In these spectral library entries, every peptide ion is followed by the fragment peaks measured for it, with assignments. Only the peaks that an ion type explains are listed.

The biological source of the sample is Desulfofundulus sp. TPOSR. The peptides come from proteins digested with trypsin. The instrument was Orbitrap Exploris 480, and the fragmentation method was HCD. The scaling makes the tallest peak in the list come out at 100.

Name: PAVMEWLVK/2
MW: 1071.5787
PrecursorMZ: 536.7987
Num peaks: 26
129.1027 14 y1-H2O+
130.0865 14 y1-NH3+
141.1027 80 a2+
147.1134 27 y1+
159.0921 8 imm(W)
169.0977 100 b2+
246.1818 19 y2+
261.0919 6 ME internal
268.1665 25 b3+
300.1720 4 WL internal
316.1315 4 EW internal
359.2665 12 y3+
360.1604 8 VME internal
429.2181 5 EWL internal
431.1974 5 AVME internal
447.1706 15 MEW internal
528.2503 15 b5+
545.3466 18 y4+
546.2396 8 VMEW internal
560.2573 16 MEWL internal
674.3890 15 y5+
714.3310 17 b6+
805.4305 41 y6+
827.4153 7 b7+
904.4990 50 y7+
975.5367 50 y8+
Confidence: almost certain, 99%

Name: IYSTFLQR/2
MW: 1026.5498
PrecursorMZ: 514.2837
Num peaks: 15
120.0814 5 imm(F)
136.0762 47 imm(Y)
175.1197 32 y1+
242.1527 3 LQ internal
249.1606 41 a2+
277.1548 10 b2+
286.1510 3 y2-NH3+
303.1800 3 y2+
416.2651 4 y3+
563.3340 9 y4+
664.3779 13 y5+
733.4069 3 y6-H2O+
751.4129 100 y6+
896.4651 6 y7-H2O+
914.4791 36 y7+
Confidence: almost certain, 99%

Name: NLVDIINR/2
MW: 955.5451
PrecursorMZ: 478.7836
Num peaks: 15
175.1198 8 y1+
200.1404 93 a2+
228.1354 32 b2+
272.1371 5 y2-NH3+
289.1648 4 y2+
327.2046 11 b3+
328.1881 3 LVD internal
385.2222 3 y3-NH3+
402.2482 13 y3+
515.3323 37 y4+
613.3367 4 y5-NH3+
630.3600 90 y5+
712.4053 3 y6-NH3+
729.4296 100 y6+
842.5197 2 y7+
Confidence: almost certain, 99%

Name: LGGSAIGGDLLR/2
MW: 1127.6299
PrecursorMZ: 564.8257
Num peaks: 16
143.1189 8 a2+
171.1133 13 b2+
175.1196 15 y1+
228.1365 9 b3+
273.1195 12 GGSA internal
358.2122 12 a5+
368.1953 8 b5-H2O+
386.2059 16 b5+
401.2862 11 y3+
573.3420 11 y5+
630.3597 100 y6+
743.4442 51 y7+
814.4835 26 y8+
901.5136 11 y9+
958.5345 17 y10+
1015.5570 29 y11+
Confidence: almost certain, 99%

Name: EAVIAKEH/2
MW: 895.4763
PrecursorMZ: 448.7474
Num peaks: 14
102.0555 18 a1+
110.0724 23 imm(H)
156.0780 48 y1+
173.0929 31 a2+
201.0886 41 b2+
267.1110 23 y2-H2O+
285.1224 23 y2+
348.7081 25 y6++
413.2166 32 y3+
439.7432 51 precursor-H2O++
442.2683 19 IAKE internal
484.2548 100 y4+
597.3412 85 y5+
696.4052 27 y6+
Confidence: almost certain, 99%

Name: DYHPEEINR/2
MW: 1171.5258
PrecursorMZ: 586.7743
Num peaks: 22
110.0719 41 imm(H)
175.1198 6 y1+
235.1203 1 HP internal
251.1043 4 a2+
273.1337 1 YH-CO internal
279.0989 1 b2+
301.1318 6 YH internal
356.1493 1 PEE internal
379.1963 4 y6++
398.1472 12 b3-H2O+
402.2489 2 y3+
416.1593 29 b3+
438.7217 7 y7-H2O++
447.7272 19 y7++
529.2571 2 y8++
531.2918 5 y4+
578.2579 2 precursor-NH3++
660.3351 5 y5+
739.3738 1 y6-H2O+
740.3624 4 y6-NH3+
757.3878 100 y6+
894.4500 5 y7+
Confidence: almost certain, 99%